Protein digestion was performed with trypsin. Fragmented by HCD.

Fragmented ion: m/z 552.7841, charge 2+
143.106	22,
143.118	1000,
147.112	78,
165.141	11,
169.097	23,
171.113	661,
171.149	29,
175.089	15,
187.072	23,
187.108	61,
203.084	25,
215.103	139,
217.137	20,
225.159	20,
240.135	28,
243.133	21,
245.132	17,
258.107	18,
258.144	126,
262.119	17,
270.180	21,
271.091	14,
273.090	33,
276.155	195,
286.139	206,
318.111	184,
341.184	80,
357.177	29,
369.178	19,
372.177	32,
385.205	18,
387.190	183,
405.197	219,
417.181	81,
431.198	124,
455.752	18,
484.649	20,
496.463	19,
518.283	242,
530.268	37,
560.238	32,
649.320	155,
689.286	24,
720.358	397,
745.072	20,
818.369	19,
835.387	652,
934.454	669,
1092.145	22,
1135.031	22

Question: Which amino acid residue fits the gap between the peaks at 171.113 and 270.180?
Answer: The interval measures 99.067 and matches valine (V), residue mass 99.068.

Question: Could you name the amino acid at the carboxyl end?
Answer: Lysine, symbol K.

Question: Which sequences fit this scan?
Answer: AVVDAMIEEK
Confidence: 99%

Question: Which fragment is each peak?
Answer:
m/z 143.118: a2
m/z 934.454: y8
m/z 171.113: b2
m/z 835.387: y7
m/z 720.358: y6
m/z 518.283: y4
m/z 405.197: y3
m/z 286.139: int. VDA
m/z 276.155: y2
m/z 318.111: int. DAM
m/z 387.190: y3-H2O
m/z 649.320: y5
m/z 215.103: int. VD
m/z 258.144: y2-H2O
m/z 431.198: int. DAMI
m/z 417.181: int. VDAM
m/z 147.112: y1
m/z 187.108: int. VD-CO
m/z 372.177: int. IEE
m/z 203.084: int. AM
m/z 187.072: int. DA
m/z 243.133: int. IE
m/z 270.180: b3
m/z 217.137: int. MI-CO
m/z 385.205: b4
m/z 245.132: int. MI
m/z 175.089: int. AM-CO

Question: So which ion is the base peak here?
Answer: What appears at m/z 143.118 is a2, namely the first 2 residues (AV), charge 1+, minus CO.

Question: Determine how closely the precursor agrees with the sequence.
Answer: By calculation the m/z is 552.7839, which means an error of +0.3 ppm.